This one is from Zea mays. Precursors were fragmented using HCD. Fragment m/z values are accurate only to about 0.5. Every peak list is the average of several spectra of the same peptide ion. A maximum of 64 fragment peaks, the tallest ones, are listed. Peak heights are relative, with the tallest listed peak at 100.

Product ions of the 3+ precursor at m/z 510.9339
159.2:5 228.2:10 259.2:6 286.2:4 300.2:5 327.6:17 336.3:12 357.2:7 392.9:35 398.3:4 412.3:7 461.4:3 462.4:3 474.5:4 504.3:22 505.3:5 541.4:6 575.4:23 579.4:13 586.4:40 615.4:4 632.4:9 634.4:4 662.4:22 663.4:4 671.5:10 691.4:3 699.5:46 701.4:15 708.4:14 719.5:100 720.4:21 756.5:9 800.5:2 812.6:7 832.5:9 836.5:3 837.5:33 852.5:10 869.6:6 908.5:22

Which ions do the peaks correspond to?
504.3 (y4), 575.4 (y5), 662.4 (y6), 719.5 (y7), 832.5 (y8), 586.4 (b5), 699.5 (b6), 812.6 (b7), 869.6 (b8), 286.2 (y2-18), 357.2 (y3-18), 701.4 (y7-18), 671.5 (a6), 505.3 (y4 13C), 663.4 (y6 13C), 720.4 (y7 13C)

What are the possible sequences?
KRDADLLGSAEAER
Match probability: 99%
Alternatives: none

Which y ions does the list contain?
y4, y5, y6, y7 and y8.